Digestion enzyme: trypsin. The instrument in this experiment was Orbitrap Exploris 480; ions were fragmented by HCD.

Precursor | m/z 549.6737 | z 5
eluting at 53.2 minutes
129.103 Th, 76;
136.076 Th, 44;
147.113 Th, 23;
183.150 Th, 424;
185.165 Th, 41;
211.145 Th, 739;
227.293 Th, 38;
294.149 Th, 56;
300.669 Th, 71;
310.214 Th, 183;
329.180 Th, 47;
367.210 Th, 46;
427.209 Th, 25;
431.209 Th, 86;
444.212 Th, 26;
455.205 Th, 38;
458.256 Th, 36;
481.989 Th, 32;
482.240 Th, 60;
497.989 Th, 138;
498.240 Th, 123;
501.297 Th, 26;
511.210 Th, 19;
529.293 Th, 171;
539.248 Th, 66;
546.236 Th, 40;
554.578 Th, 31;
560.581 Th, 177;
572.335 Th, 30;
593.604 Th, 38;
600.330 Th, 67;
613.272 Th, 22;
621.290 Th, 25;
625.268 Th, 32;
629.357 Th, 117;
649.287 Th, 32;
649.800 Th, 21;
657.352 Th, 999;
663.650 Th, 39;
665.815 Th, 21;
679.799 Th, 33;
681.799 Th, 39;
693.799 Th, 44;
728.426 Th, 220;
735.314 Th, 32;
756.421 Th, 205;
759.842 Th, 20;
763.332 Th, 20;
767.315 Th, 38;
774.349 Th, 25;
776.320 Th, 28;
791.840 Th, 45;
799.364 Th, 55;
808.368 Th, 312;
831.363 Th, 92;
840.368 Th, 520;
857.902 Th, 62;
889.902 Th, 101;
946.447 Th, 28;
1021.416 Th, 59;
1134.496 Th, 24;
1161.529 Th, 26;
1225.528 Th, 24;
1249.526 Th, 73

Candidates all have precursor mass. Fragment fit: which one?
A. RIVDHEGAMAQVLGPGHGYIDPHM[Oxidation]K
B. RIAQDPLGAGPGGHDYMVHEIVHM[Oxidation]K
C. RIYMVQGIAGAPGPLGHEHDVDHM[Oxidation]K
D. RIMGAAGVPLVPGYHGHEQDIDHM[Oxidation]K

D, sequence RIMGAAGVPLVPGYHGHEQDIDHM[Oxidation]K. Match counts for b and y ions: 3 for A, 3 for B, 4 for C and 23 for D.

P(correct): 0.99
Ion assignments: y1 = 147.113, y2 = 294.149, y3 = 431.209, y4 = 546.236, y6 = 774.349, y10 = 1225.528, y10 2+ = 613.272, y11 2+ = 681.799, y12 2+ = 763.332, y13 2+ = 791.840, y14 2+ = 840.368, y14 3+ = 560.581, y15 2+ = 889.902, y15 3+ = 593.604, y16 2+ = 946.447, y17 3+ = 663.650, b4 = 458.256, b5 = 529.293, b6 = 600.330, b6 2+ = 300.669, b7 = 657.352, b7 2+ = 329.180, b8 = 756.421, y1-H2O = 129.103, y3-CH4SO = 367.210, y4-CH4SO = 482.240, y10-CH4SO = 1161.529, y11-CH4SO 2+ = 649.800, y13-CH4SO 2+ = 759.842, y14-CH4SO 2+ = 808.368, y14-H2O 2+ = 831.363, y15-CH4SO 2+ = 857.902, a5 = 501.297, a6 = 572.335, a7 = 629.357, a8 = 728.426, internal-PL-CO = 183.150, internal-PL = 211.145, internal-VPL = 310.214, internal-PGYH = 455.205, internal-PGYHGH = 649.287, imm(Y) = 136.076